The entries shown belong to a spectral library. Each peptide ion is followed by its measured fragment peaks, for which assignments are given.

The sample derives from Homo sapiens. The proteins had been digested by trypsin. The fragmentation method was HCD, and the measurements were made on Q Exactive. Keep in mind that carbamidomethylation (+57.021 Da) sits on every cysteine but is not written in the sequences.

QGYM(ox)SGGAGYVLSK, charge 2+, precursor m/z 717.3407
101.072,16 "a1"
110.072,7
120.081,12
129.103,46 "y1-18"
130.087,19 "y1-17"
136.076,100 "Imm-Y"
147.113,39 "y1"
168.077,16 "b2-18"
169.061,9 "b2-17"
175.119,11
180.102,11
186.088,22 "b2"
193.098,7
199.107,7
204.135,7
216.135,25 "y2-18"
218.152,16
218.163,14
230.082,19
234.145,99 "y2"
235.075,8 "int. M(ox)S"
261.126,9
265.118,6
302.413,7
304.130,21
311.106,7 "int. YM(ox)"
331.140,12 "b3-18"
332.125,47 "b3-17"
347.230,74 "y3"
349.151,40 "b3"
387.168,16
446.299,27 "y4"
456.245,10
474.198,7
475.194,9
478.177,8 "b4-18"
479.160,27 "b4-17"
493.205,7
496.187,7 "b4"
548.182,7
574.264,6
592.273,11
666.386,24 "y6"
676.339,21
680.237,7 "b7-17"
699.342,14
708.338,50 "prec-18^2"
737.421,9 "y7"
794.441,18 "y8"
807.309,12 "b9-18"
808.296,7 "b9-17"
821.381,7
851.465,38 "y9"
860.461,6
885.442,7
906.370,6
920.488,7 "y10-18"
938.497,59 "y10"
970.379,15 "b10-18"
971.369,7
1005.448,6
1021.532,9 "y11-64"
1069.445,15 "b11-18"
1085.530,10 "y11"
Confidence: firm

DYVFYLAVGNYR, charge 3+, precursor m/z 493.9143
101.072,7
109.066,5
110.072,32
111.045,9
113.060,8
120.081,59 "Imm-F"
123.081,9
123.117,9
129.103,26 "int. VG-28"
130.087,15
133.086,18
136.076,82 "Imm-Y"
143.118,17 "int. AV-28"
147.113,13
155.071,5
157.098,5 "int. VG"
157.134,6
158.093,9 "y1-17"
159.092,5
169.087,5
171.113,8 "int. AV"
172.134,8
173.129,7
175.119,25 "y1"
177.113,6
187.144,8
189.160,8
201.124,7
202.108,7
206.082,5
215.139,6
219.150,18 "int. VF-28"
233.093,7
233.165,6
247.145,16 "int. VF"
249.161,5 "int. YL-28"
251.103,72 "a2"
251.151,7
263.126,9
263.140,6 "int. YV"
266.093,14
277.155,7 "int. YL"
279.098,41 "b2"
283.145,17 "int. FY-28"
302.402,6
311.140,13 "int. FY"
316.136,16
321.156,9 "y2-17"
338.182,7 "y2"
365.188,6
378.167,36 "b3"
410.208,9 "int. YVF"
424.224,6 "int. FYL"
452.228,9 "y3"
475.196,7
492.222,7 "y4-17"
496.209,6
509.248,100 "y4"
525.237,12 "b4"
608.317,50 "y5"
631.264,5
679.354,45 "y6"
792.437,11 "y7"
955.503,8 "y8"
Confidence: firm

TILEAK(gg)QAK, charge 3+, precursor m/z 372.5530
101.072,9 "Imm-Q"
102.056,4 "Imm-E"
110.072,10
111.045,2
115.051,6
120.081,7
129.055,4
129.103,21 "y1-18"
130.087,11 "y1-17"
136.076,4
141.103,7
142.123,4
143.118,4
147.077,4
147.113,11 "y1"
167.093,5
169.087,3
171.150,84
175.108,79
175.118,2
186.124,2
187.145,68 "a2"
189.160,3
197.129,3 "b2-18"
199.144,100
199.181,7
215.139,26 "b2"
217.983,9
218.151,3 "y2"
223.108,4
227.176,3
243.134,11
244.166,3
253.192,4
266.162,3
268.001,3
268.980,4
269.979,5
270.977,3
274.176,4
285.010,35
286.010,46
287.007,26
294.157,2
298.213,7
300.062,4
303.021,5
304.021,6
305.016,4
328.199,3 "y3-18"
328.691,3
329.182,5 "y3-17"
331.209,3
346.210,3 "y3"
354.153,4
354.192,3
355.071,29
356.071,56
357.068,41
357.200,4
442.242,3
602.363,4
659.386,8 "y5"
788.427,5 "y6"
Confidence: firm

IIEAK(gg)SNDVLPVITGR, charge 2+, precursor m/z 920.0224
110.072,2
120.081,2
129.103,6
130.069,2
136.076,8
141.103,3
158.093,2 "y1-17"
175.119,8 "y1"
197.129,3 "int. PV"
199.181,41 "a2"
200.103,2
200.140,2
201.124,2
215.140,2 "int. IT"
218.114,3
227.176,30 "b2"
232.141,16 "y2"
235.145,8
243.134,5 "int. IE"
243.146,2
263.140,3
271.141,6
302.410,2
310.213,3 "int. VLP"
314.170,3 "int. IEA"
314.184,4 "int. AK(gg)"
330.179,2 "int. K(gg)S"
332.161,3
333.189,39 "y3"
356.218,17 "b3"
399.261,2 "a4"
401.216,3 "int. AK(gg)S"
425.215,8 "int. EAK(gg)-18"
427.256,7 "b4"
443.226,15 "int. EAK(gg)"
444.282,3
446.274,23 "y4"
512.248,3
530.259,2 "int. EAK(gg)S"
538.300,2
545.343,4 "y5"
556.311,4 "int. IEAK(gg)"
625.372,3 "y6-17"
642.396,100 "y6"
658.318,2
669.395,8 "b5"
706.898,4 "y12^2"
755.479,33 "y7"
771.403,4
842.439,3
854.548,20 "y8"
863.502,3
945.434,3
969.576,13 "y9"
971.485,2
985.499,2 "b8"
1083.619,15 "y10"
1152.638,2 "y11-18"
1153.634,3 "y11-17"
1170.651,48 "y11"
1197.651,2 "b10"
1412.788,7 "y12"
1483.826,4 "y13"
1612.872,2 "y14"
Confidence: firm